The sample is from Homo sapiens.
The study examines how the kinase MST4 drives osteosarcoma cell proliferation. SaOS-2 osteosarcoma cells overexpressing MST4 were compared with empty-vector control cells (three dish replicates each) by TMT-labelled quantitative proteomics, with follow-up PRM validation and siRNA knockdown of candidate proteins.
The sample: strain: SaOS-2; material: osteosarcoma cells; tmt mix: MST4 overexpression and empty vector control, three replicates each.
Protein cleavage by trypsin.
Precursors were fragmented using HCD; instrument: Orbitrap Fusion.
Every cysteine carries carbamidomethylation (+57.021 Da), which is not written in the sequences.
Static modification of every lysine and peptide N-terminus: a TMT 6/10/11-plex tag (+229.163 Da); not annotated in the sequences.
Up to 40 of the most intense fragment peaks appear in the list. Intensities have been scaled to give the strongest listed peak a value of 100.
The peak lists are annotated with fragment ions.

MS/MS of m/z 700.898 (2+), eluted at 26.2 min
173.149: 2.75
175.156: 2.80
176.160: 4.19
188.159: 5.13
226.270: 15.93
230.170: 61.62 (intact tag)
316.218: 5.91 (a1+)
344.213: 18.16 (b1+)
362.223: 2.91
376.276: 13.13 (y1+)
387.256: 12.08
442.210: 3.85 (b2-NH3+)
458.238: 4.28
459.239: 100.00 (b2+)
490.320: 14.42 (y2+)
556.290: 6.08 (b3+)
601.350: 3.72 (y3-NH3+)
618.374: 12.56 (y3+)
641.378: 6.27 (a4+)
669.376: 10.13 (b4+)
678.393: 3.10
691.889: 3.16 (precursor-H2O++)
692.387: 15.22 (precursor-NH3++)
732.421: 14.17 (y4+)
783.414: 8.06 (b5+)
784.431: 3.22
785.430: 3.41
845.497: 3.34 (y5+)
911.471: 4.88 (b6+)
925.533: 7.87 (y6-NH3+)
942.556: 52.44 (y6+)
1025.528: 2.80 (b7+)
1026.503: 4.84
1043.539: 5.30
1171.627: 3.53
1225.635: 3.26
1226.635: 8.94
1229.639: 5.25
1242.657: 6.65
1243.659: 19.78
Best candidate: NDPLNQNK
Conf.: very strong, 99%
Mods: only the fixed ones
Elemental formula: C54[13C]8H103N15[15N]2O19
Monoisotopic mass: 1399.7825 Da
Matched intensity: 76%
Bond coverage: 7 of 7
Order not fixed by the main ion series: none